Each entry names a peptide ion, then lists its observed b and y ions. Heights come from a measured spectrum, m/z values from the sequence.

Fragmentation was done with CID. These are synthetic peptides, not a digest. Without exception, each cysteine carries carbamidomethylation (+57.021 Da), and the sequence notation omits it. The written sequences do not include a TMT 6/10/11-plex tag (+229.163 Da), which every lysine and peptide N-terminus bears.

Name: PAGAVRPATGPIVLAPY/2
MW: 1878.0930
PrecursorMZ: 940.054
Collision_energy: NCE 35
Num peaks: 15
279.134 20 y2
526.319 10 b4
659.396 40 b12^2+
708.930 120 b13^2+
765.472 300 b14^2+
781.488 30 b6
800.990 999 b15^2+
849.517 20 b16^2+
878.541 20 b7
930.529 40 y9
1254.720 10 y12
1317.784 20 b12
1416.852 20 b13
1529.937 30 b14
1600.974 110 b15

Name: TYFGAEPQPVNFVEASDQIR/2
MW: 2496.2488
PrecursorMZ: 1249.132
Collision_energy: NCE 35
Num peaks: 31
416.262 90 y3
494.281 90 b2
531.289 20 y4
618.321 30 y5
641.350 130 b3
689.358 160 y6
698.371 150 b4
769.408 290 b5
800.410 40 y14^2+
818.400 130 y7
898.451 909 b6
900.450 30 y16^2+
917.469 90 y8
995.504 40 b7
1064.537 60 y9
1123.562 270 b8
1178.580 130 y10
1220.615 20 b9
1277.648 10 y11
1319.683 110 b10
1374.701 410 y12
1433.726 60 b11
1502.760 20 y13
1580.795 60 b12
1599.812 999 y14
1679.863 40 b13
1728.855 90 y15
1799.892 30 y16
1808.906 100 b14
1856.914 110 y17
1879.943 20 b15

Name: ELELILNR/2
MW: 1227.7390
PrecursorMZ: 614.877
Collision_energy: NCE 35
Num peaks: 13
175.119 30 y1
289.162 30 y2
359.213 290 b1
402.246 70 y3
472.297 180 b2
515.330 100 y4
628.414 500 y5
714.424 839 b4
757.457 230 y6
827.508 999 b5
870.541 509 y7
940.592 430 b6
1054.635 280 b7

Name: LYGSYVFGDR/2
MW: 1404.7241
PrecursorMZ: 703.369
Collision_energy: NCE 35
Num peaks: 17
290.146 10 y2
343.254 529 b1
347.167 30 y3
494.236 90 y4
506.318 230 b2
563.339 90 b3
593.304 80 y5
650.371 250 b4
756.367 110 y6
813.434 500 b5
843.400 100 y7
900.421 490 y8
912.503 699 b6
1059.571 250 b7
1063.484 999 y9
1116.593 70 b8
1231.620 719 b9

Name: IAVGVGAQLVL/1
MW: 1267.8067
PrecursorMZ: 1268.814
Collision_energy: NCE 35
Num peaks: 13
414.291 40 b2
513.360 90 b3
570.381 80 b4
669.450 130 b5
699.440 20 y7
726.471 80 b6
756.461 10 y8
797.508 140 b7
855.530 10 y9
925.567 310 b8
926.567 40 y10
1038.651 509 b9
1137.719 999 b10

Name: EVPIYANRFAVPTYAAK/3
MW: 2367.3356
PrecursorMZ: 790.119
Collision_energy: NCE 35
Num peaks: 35
359.213 280 b1
376.276 100 y1
440.260 30 y6^2+
447.313 90 y2
458.281 250 b2
489.795 20 y7^2+
518.350 90 y3
555.334 20 b3
586.835 120 b8^2+
660.369 60 b9^2+
668.418 150 b4
676.898 20 y10^2+
681.413 100 y4
695.888 80 b10^2+
733.919 30 y11^2+
745.422 240 b11^2+
769.438 160 y12^2+
782.461 20 y5
831.481 80 b5
844.472 40 b13^2+
850.970 70 y13^2+
879.514 509 y6
902.518 50 b6
907.512 40 y14^2+
926.004 70 b14^2+
956.038 999 y15^2+
961.522 100 b15^2+
978.582 50 y7
997.041 120 b16^2+
1005.572 320 y16^2+
1016.561 30 b7
1049.619 30 y8
1196.688 50 y9
1390.768 10 b10
1489.836 50 b11

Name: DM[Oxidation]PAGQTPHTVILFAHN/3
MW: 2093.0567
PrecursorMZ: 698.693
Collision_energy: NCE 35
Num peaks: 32
270.120 90 y2
341.157 30 y3
345.197 210 b1
457.758 20 y8^2+
488.225 70 y4
492.233 50 b2
526.288 50 y9^2+
574.814 150 y10^2+
589.285 20 b3
590.785 120 b9^2+
601.309 100 y5
625.338 70 y11^2+
641.308 260 b10^2+
660.322 999 b4
690.843 110 b11^2+
714.393 90 y6
717.344 40 b5
717.878 30 y13^2+
747.385 360 b12^2+
753.397 30 y14^2+
801.923 90 y15^2+
803.927 549 b13^2+
813.462 100 y7
845.402 200 b6
875.441 200 y16^2+
877.461 609 b14^2+
912.979 789 b15^2+
914.509 290 y8
946.450 210 b7
981.509 30 b16^2+
1051.568 50 y9
1148.621 110 y10

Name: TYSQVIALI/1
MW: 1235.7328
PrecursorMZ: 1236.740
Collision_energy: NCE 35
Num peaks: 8
494.281 30 b2
581.313 30 b3
709.372 190 b4
808.440 450 b5
906.529 50 y8
921.524 619 b6
992.561 859 b7
1105.646 999 b8

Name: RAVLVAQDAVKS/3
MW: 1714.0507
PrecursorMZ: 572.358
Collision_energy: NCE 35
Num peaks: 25
229.158 11 b2^2+
278.692 21 b3^2+
335.234 75 b4^2+
384.768 172 b5^2+
386.271 43 b1
420.287 215 b6^2+
438.753 11 y6^2+
457.308 43 b2
463.308 494 y2
484.316 279 b7^2+
541.830 999 b8^2+
556.377 21 b3
562.376 193 y3
577.348 290 b9^2+
626.882 225 b10^2+
633.413 440 y4
669.461 64 b4
748.440 290 y5
768.529 129 b5
839.566 129 b6
876.499 54 y6
947.536 54 y7
967.625 32 b7
1082.652 21 b8
1153.689 21 b9

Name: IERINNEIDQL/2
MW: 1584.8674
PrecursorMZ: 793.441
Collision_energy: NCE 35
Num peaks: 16
343.254 20 b1
472.297 30 b2
485.288 30 b6^2+
549.809 100 b7^2+
606.351 50 b8^2+
628.398 40 b3
663.864 999 b9^2+
727.894 250 b10^2+
741.482 10 b4
855.525 30 b5
969.568 20 b6
1098.610 40 b7
1114.585 20 y9
1211.695 40 b8
1243.628 20 y10
1326.721 40 b9